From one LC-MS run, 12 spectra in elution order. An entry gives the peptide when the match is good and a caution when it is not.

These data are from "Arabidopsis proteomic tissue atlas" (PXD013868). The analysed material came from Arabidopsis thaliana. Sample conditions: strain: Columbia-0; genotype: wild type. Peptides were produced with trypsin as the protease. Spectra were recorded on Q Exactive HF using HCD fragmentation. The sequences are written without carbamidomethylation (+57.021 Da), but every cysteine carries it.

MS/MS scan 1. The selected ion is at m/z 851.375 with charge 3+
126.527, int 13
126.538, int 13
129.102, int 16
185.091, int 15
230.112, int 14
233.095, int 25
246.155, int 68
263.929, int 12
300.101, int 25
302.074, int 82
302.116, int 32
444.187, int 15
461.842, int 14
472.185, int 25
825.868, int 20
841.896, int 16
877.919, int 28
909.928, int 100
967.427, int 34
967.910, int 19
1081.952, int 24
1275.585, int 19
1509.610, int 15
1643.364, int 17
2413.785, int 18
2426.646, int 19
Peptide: EMGATQDPASM(ox)AANQEGKEEVDAR isolated at M+1
Confidence: 60%
Fragment ions: 230.112 (int(TQ)); 233.095 (a2+); 246.155 (y2+); 300.101 (b3-H2O+); 472.185 (b5-H2O+); 825.868 (y15++); 877.919 (y17-CH4SO++); 909.928 (y17++); 967.427 (y18++)

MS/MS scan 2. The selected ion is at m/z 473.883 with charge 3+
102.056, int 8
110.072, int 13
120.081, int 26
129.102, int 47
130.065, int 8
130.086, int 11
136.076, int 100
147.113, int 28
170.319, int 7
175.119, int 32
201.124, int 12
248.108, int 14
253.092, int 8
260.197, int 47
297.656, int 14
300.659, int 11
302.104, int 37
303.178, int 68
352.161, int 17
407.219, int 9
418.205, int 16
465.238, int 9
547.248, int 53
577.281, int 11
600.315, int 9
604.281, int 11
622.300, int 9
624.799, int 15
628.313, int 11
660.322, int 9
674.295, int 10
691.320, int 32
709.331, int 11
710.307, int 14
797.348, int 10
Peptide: KGSWYSYEDQR isolated at M+1
Confidence: 99%
Modifications: none
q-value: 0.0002
Fragment ions: 102.056 (E immonium); 136.076 (Y immonium); 175.119 (y1+); 303.178 (y2+); 418.205 (y3+); 547.248 (y4+); 622.300 (b5+); 691.320 (b6-H2O+); 709.331 (b6+); 710.307 (y5+); 797.348 (y6+)

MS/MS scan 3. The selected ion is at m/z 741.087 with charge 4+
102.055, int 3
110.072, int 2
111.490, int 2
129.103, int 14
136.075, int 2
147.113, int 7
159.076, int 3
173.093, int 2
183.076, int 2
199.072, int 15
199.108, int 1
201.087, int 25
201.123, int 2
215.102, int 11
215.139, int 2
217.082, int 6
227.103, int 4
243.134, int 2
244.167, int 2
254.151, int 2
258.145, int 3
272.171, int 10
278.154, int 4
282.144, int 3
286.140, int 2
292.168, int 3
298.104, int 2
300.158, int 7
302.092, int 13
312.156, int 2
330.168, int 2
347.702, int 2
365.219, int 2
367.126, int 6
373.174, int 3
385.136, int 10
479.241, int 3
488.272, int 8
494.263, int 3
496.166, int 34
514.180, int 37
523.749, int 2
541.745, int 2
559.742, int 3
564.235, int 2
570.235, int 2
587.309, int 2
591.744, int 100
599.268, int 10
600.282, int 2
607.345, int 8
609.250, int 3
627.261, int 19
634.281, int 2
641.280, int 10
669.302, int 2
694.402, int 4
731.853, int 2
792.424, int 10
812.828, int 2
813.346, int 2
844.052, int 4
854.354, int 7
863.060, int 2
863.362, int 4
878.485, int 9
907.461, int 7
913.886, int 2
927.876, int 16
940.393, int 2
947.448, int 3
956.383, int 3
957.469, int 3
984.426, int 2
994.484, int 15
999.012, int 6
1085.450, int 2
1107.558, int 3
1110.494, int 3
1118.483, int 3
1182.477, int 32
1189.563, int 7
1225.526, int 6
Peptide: KSNEN(deam)GDTPNHPM(ox)GQTELSDGQLEAFK
Confidence: 60%
Other possibilities: KSNENGDTPN(deam)HPM(ox)GQTELSDGQLEAFK (prob. 10%); KSN(deam)ENGDTPNHPM(ox)GQTELSDGQLEAFK (prob. 10%)
Fragment ions (top candidate): 102.055 (E immonium); 110.072 (H immonium); 129.103 (y1-H2O+); 147.113 (y1+); 199.108 (b2-NH3+); 365.219 (y3+); 494.263 (y4+); 607.345 (y5+); 792.424 (y7+); 812.828 (b15++); 854.354 (b16-H2O++); 863.362 (b16++); 907.461 (y8+); 927.876 (b17++); 984.426 (b18++); 994.484 (y9+); 1085.450 (b20++); 1107.558 (y10+); 1225.526 (b23-H2O++)

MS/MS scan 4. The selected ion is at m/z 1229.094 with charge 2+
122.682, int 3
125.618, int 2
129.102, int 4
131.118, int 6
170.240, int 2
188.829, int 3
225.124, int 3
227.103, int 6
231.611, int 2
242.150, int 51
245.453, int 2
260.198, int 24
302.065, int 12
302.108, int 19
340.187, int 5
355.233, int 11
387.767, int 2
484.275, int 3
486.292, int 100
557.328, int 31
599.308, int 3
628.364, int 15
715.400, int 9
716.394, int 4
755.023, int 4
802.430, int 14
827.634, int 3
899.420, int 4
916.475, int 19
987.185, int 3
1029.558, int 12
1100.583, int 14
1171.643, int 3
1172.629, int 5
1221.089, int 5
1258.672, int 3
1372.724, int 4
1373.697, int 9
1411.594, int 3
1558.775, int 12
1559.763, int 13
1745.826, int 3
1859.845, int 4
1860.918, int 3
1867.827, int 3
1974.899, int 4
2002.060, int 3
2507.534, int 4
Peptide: LQIEN(deam)GGGEGENSAALNSSAAPELK
Confidence: 90%
Other possibilities: LQIENGGGEGEN(deam)SAALNSSAAPELK (prob. 10%)
Modifications: deamidation on N5
Fragment ions (top candidate): 129.102 (y1-H2O+); 225.124 (b2-NH3+); 227.103 (int(PE)); 242.150 (b2+); 260.198 (y2+); 340.187 (int(PEL)); 355.233 (b3+); 484.275 (b4+); 486.292 (y4+); 557.328 (y5+); 599.308 (b5+); 628.364 (y6+); 715.400 (y7+); 802.430 (y8+); 899.420 (b9+); 916.475 (y9+); 1029.558 (y10+); 1100.583 (y11+); 1171.643 (y12+); 1258.672 (y13+); 1372.724 (y14+); 1411.594 (b15-NH3+); 1558.775 (y16+)

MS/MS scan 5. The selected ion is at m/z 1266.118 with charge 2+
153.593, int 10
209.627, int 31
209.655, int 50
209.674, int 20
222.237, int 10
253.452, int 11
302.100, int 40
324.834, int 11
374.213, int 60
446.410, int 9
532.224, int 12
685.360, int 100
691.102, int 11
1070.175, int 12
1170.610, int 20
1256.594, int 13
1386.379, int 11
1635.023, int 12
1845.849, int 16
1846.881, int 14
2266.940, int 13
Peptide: SVTEDVSVNSLKDVQEDPVDAQR isolated at M+1
Confidence: 60%
Fragment ions: 374.213 (y3+); 532.224 (b5+); 685.360 (y6+); 1256.594 (parent-H2O++); 1845.849 (b17+)

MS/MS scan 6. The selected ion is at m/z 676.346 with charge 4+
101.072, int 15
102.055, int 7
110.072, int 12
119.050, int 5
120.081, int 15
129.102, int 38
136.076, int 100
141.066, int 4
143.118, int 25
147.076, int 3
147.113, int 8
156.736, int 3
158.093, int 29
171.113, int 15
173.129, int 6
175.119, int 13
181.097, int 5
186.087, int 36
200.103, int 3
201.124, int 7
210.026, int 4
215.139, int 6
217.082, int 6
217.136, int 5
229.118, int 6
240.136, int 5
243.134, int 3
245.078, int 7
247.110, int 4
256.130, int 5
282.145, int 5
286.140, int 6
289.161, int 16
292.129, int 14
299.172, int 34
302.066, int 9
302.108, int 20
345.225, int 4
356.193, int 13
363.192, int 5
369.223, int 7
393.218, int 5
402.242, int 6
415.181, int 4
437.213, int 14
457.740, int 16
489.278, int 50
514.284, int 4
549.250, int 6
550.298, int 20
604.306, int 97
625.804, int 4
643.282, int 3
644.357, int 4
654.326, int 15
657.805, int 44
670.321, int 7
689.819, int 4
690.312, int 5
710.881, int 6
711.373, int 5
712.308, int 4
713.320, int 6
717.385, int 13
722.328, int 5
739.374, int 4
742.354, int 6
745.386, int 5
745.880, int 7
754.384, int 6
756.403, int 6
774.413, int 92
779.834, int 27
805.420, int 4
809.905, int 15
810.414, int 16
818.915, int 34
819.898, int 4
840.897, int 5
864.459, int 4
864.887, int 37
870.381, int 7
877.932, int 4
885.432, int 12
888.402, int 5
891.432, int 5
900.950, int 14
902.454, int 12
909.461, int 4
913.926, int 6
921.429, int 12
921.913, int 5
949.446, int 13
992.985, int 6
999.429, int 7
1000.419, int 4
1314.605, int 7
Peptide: GEIHITVNKGEEISEYQGLDSINR isolated at M+1
Confidence: 99%
Modifications: none
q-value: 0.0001
Source protein: DDT domain-containing protein DDR4 (At5g25580, A0A178UG69)
Fragment ions: 101.072 (Q immonium); 102.055 (E immonium); 110.072 (H immonium); 136.076 (Y immonium); 143.118 (int(GL-CO)); 158.093 (y1-NH3+); 171.113 (int(GL)); 173.129 (int(TV-CO)); 175.119 (y1+); 186.087 (int(QG)); 201.124 (int(TV)); 215.139 (int(IT)); 217.082 (int(SE)); 229.118 (int(LD)); 243.134 (int(EI)); 282.145 (b3-H2O+); 286.140 (int(GLD)); 289.161 (y2+); 292.129 (int(YQ)); 299.172 (int(QGL)); 402.242 (y3+); 437.213 (b4+); 489.278 (y4+); 550.298 (b5+); 604.306 (y5+); 654.326 (b12++); 710.881 (b13++); 717.385 (y6+); 745.386 (b14-H2O++); 745.880 (b14-NH3++); 754.384 (b14++); 756.403 (y7-H2O+); 774.413 (y7+); 809.905 (b15-H2O++); 810.414 (b15-NH3++); 818.915 (b15++); 864.459 (b8+); 885.432 (y8-NH3+); 891.432 (b16-H2O++); 902.454 (y8+); 992.985 (b18++)

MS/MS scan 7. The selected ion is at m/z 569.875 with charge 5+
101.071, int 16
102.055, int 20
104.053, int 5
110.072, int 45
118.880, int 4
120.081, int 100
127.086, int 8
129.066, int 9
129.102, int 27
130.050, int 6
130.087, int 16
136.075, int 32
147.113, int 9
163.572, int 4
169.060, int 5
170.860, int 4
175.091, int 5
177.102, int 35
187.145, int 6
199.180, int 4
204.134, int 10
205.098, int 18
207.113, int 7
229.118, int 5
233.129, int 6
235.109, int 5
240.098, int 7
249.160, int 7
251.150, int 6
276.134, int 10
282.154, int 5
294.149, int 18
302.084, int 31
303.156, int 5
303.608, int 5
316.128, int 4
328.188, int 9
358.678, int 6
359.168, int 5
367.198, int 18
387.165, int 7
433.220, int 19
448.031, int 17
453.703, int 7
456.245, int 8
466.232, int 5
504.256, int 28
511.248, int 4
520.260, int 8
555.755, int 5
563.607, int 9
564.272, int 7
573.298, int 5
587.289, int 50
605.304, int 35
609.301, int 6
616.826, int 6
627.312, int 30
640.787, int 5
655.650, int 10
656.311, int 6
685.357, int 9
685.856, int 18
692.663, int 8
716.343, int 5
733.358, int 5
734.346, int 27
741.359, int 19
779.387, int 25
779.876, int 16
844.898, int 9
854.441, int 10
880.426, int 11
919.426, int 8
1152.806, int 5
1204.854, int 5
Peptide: EAIHATEQGFAMGMHGALHINPYYGK isolated at M+2
Confidence: 90%
Modifications: none
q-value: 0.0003
Fragment ions: 101.071 (Q immonium); 102.055 (a1+); 104.053 (M immonium); 110.072 (H immonium); 120.081 (F immonium); 129.066 (int(GA)); 129.102 (y1-H2O+); 130.087 (y1-NH3+); 136.075 (Y immonium); 147.113 (y1+); 177.102 (int(GF-CO)); 204.134 (y2+); 205.098 (int(GF)); 251.150 (int(IH)); 276.134 (int(GFA)); 303.156 (b6-H2O++); 367.198 (y3+); 433.220 (b4-H2O+); 504.256 (b5-H2O+); 563.607 (y15+++); 587.289 (y16+++); 605.304 (b6-H2O+); 616.826 (y11++); 627.312 (y5+); 685.357 (y12++); 685.856 (y12++ iso1); 734.346 (b7-H2O+); 741.359 (y6+); 779.387 (y14++); 844.898 (y15++); 854.441 (y7+); 880.426 (b8+); 919.426 (b9-H2O+)

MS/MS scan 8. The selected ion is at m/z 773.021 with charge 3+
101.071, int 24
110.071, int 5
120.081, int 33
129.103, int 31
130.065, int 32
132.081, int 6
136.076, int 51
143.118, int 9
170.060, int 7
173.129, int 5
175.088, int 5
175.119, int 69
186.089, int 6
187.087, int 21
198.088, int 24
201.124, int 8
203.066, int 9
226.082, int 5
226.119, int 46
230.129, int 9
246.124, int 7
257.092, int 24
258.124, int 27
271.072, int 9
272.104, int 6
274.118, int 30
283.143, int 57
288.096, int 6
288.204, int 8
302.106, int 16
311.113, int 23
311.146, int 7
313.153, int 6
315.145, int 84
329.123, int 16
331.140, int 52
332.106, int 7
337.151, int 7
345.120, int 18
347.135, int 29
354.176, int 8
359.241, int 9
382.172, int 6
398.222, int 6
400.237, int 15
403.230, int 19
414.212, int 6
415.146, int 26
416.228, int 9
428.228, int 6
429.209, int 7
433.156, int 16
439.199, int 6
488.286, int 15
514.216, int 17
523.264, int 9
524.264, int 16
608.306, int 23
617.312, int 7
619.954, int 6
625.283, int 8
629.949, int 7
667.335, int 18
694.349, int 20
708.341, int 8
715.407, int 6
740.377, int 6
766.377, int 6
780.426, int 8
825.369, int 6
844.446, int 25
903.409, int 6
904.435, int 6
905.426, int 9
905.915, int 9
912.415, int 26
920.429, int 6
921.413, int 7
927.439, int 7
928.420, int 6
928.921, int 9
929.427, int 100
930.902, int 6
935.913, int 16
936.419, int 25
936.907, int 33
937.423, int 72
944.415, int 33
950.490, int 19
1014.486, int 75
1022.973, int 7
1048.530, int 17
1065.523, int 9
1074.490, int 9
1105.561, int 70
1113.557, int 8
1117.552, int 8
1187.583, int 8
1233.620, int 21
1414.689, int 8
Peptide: AW(diox)GLPQSMSFDKNEGAYLDR
Confidence: 25%
Other possibilities: AWGLPQSM(diox)SFDKNEGAYLDR (prob. 10%)
Fragment ions (top candidate): 101.071 (Q immonium); 120.081 (F immonium); 136.076 (Y immonium); 175.119 (y1+); 272.104 (b2-H2O+); 313.153 (int(PQS)); 329.123 (b3-H2O+); 347.135 (b3+); 403.230 (y3+); 429.209 (int(KNEG)); 524.264 (y9-H2O++); 694.349 (y6+); 903.409 (b8+); 920.429 (y8-NH3+); 929.427 (y16++); 937.423 (y8+); 1014.486 (y18++); 1065.523 (y9+)

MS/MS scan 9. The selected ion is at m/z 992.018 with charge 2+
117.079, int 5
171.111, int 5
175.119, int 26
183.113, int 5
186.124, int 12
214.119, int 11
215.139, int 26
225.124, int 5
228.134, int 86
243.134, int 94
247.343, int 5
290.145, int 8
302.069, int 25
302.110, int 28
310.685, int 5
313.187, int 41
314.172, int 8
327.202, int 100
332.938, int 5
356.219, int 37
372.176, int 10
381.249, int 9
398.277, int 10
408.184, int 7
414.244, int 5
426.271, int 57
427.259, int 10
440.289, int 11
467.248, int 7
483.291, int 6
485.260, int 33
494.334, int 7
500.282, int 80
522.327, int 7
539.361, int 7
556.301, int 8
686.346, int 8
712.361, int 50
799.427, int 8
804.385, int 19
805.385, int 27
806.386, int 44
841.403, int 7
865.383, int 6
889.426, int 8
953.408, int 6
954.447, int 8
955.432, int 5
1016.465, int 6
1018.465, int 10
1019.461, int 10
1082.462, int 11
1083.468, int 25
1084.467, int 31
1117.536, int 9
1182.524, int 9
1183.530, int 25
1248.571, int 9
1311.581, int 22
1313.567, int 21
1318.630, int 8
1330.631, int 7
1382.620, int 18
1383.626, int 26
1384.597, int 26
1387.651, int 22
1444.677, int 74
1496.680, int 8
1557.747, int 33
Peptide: LNVVLGGGTW(diox)LEPDPIDR
Confidence: 85%
Modifications: dioxidation on W10
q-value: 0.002
Fragment ions: 175.119 (y1+); 228.134 (b2+); 290.145 (y2+); 313.187 (int(NVV)); 327.202 (b3+); 398.277 (a4+); 426.271 (b4+); 500.282 (y4+); 522.327 (b5-NH3+); 539.361 (b5+); 712.361 (y6+); 841.403 (y7+); 1330.631 (y11+); 1387.651 (y12+); 1444.677 (y13+); 1557.747 (y14+)

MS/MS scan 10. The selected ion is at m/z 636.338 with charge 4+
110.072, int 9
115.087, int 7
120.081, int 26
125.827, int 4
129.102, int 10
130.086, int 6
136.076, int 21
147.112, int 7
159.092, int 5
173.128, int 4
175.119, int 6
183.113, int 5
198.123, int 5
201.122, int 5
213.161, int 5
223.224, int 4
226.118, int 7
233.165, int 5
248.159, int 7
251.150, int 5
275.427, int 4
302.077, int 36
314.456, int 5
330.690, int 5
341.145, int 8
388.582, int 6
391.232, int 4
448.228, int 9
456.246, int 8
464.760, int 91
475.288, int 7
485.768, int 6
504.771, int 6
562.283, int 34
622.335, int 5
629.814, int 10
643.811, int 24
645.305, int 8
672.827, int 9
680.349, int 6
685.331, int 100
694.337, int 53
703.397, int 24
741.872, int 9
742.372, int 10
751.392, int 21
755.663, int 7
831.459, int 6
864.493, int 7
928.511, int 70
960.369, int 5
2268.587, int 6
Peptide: RMLEDLHIDYTLLPQDINLTK isolated at M+1
Confidence: 99%
Modifications: none
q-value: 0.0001
Fragment ions: 110.072 (H immonium); 129.102 (y1-H2O+); 130.086 (y1-NH3+); 136.076 (Y immonium); 147.112 (y1+); 198.123 (int(PQ-CO)); 201.122 (b3++); 226.118 (int(PQ)); 248.159 (y2+); 251.150 (int(LH)); 341.145 (int(PQD)); 448.228 (b7++); 456.246 (y8-NH3++); 464.760 (y8++); 475.288 (y4+); 504.771 (b8++); 562.283 (b9++); 643.811 (b10++); 645.305 (b5+); 685.331 (b11-H2O++); 694.337 (b11++); 703.397 (y6+); 741.872 (b12-H2O++); 742.372 (b12-NH3++); 831.459 (y7+); 928.511 (y8+)

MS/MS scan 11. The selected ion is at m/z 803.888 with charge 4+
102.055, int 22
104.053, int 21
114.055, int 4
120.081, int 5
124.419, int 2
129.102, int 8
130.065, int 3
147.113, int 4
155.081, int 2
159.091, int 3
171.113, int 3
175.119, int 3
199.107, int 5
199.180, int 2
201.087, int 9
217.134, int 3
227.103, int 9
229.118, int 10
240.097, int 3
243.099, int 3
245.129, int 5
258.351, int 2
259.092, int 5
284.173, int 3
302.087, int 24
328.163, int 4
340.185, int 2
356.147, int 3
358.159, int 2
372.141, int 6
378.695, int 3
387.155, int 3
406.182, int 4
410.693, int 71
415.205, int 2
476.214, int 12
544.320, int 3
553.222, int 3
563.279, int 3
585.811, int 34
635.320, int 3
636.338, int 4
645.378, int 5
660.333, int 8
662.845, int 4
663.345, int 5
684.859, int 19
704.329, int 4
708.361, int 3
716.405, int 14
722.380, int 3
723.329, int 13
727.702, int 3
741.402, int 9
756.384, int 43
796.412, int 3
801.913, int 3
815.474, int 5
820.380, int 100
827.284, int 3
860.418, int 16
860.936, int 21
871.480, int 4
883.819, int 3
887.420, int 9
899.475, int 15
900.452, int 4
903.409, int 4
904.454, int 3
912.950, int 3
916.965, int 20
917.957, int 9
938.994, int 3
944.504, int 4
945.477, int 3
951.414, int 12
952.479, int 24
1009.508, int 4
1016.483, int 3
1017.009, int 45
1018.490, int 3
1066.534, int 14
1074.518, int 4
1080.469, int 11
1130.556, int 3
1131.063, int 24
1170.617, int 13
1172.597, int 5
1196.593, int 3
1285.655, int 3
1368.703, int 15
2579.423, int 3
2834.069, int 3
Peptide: VKDMSQADFGRLELELAEVEMPGLM(ox)ACR isolated at M+1
Confidence: 90%
Modifications: oxidation on M25
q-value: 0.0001
Fragment ions: 102.055 (E immonium); 104.053 (M immonium); 120.081 (F immonium); 155.081 (int(PG)); 171.113 (int(GL)); 175.119 (y1+); 201.087 (int(AE)); 229.118 (int(EV)); 358.159 (int(EVE)); 378.695 (y7-CH4SO++); 406.182 (y3+); 410.693 (y7++); 476.214 (y8++); 553.222 (y4+); 635.320 (b17+++); 723.329 (y6+); 756.384 (y7-CH4SO+); 820.380 (y7+); 860.418 (b15++); 887.420 (y8-CH4SO+); 916.965 (b16++); 951.414 (y8+); 952.479 (b17++); 1017.009 (b18++); 1066.534 (b19++); 1080.469 (y9+); 1131.063 (b20++); 1196.593 (b21++)

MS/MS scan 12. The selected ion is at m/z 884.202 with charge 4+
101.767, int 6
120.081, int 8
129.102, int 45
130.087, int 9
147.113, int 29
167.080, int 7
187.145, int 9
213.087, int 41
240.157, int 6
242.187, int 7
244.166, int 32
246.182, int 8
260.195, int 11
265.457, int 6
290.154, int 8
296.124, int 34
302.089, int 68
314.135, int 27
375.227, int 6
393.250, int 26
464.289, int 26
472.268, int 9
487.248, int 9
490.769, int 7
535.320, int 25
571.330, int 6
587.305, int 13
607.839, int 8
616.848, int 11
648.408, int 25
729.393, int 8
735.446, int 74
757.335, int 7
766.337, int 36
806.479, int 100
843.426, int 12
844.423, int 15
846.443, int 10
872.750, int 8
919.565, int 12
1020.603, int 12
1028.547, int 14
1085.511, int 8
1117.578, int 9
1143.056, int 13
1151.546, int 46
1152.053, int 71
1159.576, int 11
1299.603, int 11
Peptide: LKTEN(deam)GFSDQAISFHPLDVSNPDTIASLAAFVK
Confidence: 90%
Modifications: deamidation on N5
Fragment ions: 120.081 (F immonium); 129.102 (y1-H2O+); 130.087 (y1-NH3+); 147.113 (y1+); 213.087 (int(PD)); 242.187 (b2+); 246.182 (y2+); 296.124 (int(PDT-H2O)); 314.135 (int(PDT)); 393.250 (y3+); 464.289 (y4+); 535.320 (y5+); 587.305 (b5+); 607.839 (y12-H2O++); 616.848 (y12++); 648.408 (y6+); 735.446 (y7+); 806.479 (y8+); 919.565 (y9+); 1020.603 (y10+); 1151.546 (b21++); 1152.053 (b21++ iso1); 1299.603 (b24-NH3++)